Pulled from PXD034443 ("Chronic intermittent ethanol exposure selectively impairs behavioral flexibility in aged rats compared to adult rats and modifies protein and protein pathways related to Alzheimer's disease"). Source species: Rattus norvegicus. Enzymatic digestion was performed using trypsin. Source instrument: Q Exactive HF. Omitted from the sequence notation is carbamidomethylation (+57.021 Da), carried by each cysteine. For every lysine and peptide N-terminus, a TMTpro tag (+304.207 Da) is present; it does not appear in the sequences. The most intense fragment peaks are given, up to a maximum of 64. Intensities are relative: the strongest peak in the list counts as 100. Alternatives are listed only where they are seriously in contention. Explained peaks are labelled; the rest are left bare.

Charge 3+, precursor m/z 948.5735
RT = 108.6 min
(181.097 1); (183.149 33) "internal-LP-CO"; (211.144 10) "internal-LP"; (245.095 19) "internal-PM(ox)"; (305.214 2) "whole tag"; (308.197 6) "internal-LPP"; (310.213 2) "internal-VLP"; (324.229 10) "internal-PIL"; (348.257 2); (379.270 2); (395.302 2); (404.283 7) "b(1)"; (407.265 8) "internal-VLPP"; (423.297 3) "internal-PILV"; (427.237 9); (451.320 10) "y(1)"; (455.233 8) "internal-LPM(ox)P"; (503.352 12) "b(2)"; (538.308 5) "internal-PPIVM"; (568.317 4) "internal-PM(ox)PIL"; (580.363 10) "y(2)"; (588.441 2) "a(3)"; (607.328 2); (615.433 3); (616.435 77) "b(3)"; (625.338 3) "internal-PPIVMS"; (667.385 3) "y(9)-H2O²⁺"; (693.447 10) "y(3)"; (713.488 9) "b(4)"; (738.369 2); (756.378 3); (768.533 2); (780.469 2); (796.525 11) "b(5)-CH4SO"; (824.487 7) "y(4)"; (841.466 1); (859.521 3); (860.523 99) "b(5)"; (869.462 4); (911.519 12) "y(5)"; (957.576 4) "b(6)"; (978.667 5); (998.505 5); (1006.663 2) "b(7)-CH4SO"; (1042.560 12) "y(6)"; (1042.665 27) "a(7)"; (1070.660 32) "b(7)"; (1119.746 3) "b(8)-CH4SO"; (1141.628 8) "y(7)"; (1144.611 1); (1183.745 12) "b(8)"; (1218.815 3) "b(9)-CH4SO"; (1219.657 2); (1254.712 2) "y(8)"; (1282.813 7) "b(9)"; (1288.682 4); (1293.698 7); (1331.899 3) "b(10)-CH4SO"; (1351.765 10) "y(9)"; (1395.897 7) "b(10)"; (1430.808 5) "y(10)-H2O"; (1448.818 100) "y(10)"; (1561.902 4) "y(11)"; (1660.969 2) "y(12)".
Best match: VVLPM(ox)PILVLPPIVMSMLEK
Certainty: very high, 99%
PTMs: oxidation on M5
Theoretical neutral mass: 2842.6999 Da
Precursor error: -0.4 ppm
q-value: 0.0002
Order taken from the database: none